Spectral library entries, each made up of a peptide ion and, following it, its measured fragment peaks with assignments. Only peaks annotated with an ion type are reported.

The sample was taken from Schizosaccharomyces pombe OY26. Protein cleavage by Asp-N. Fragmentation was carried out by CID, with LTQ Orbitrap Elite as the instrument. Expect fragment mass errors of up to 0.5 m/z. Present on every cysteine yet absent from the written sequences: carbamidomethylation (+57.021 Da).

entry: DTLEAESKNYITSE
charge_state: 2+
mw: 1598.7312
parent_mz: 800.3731
ions:
  - [336.0, 27, "y3"]
  - [449.1, 15, "y4"]
  - [659.2, 20, "b6"]
  - [709.2, 26, "y6-NH3"]
  - [727.2, 46, "b13++"]
  - [746.3, 17, "b7"]
  - [854.3, 13, "y7"]
  - [941.4, 22, "y8"]
  - [1070.3, 17, "y9"]
  - [1151.4, 34, "b10"]
  - [1152.4, 26, "b10 isotope"]
  - [1264.5, 100, "b11"]
  - [1265.5, 62, "b11 isotope"]
  - [1365.6, 35, "b12"]
  - [1366.6, 20, "b12 isotope"]
Probability correct: 99%